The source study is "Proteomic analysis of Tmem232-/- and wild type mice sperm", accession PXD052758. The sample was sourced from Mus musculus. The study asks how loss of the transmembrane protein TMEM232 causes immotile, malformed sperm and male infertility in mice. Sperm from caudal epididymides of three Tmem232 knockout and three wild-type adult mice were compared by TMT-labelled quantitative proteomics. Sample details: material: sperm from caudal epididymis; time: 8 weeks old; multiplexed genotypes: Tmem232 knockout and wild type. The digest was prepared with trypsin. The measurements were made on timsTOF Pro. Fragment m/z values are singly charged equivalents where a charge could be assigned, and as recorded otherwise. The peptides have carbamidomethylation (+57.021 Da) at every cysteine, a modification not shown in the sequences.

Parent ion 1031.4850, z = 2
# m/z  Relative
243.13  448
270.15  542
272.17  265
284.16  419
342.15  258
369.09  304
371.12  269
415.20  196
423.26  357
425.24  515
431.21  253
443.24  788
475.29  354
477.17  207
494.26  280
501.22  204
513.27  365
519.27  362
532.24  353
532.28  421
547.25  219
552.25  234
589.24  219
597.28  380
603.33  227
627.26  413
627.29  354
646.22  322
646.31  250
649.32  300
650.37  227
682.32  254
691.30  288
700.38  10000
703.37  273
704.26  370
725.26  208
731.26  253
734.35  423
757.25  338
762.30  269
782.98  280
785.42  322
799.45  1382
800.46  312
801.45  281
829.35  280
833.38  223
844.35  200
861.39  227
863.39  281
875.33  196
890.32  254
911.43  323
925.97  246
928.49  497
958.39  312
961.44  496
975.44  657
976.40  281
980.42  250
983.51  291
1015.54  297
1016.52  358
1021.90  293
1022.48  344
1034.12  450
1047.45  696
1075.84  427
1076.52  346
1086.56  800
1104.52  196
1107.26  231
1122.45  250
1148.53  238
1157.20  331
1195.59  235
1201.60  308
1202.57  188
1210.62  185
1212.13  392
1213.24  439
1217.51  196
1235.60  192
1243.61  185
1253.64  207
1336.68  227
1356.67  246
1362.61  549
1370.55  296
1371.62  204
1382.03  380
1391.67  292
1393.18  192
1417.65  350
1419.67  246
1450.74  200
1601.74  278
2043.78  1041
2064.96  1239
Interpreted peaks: 603.33 (y4), 700.38 (y5), 799.45 (y6), 928.49 (y7), 1015.54 (y8), 1086.56 (y9), 1201.60 (y10), 1417.65 (y12), 243.13 (b2), 443.24 (b4), 861.39 (b8), 976.40 (b9), 1047.45 (b10), 1362.61 (b13), 1601.74 (y14-H2O), 425.24 (b4-H2O), 627.29 (b6-H2O), 958.39 (b9-H2O), 1022.48 (p-H2O^2)
Ranked matches:
* LEVTSDSEDASEVPEWLR: 99%
Modified residues: none; Formula: C88H136N22O35; Monoisotopic mass: 2060.9538 Da; Mass error: +0.8 ppm; Intensity explained: 42%; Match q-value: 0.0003; Stretches of unproven order: L1-E2, V3-T4, S5-D6, S7-E8, E15-R18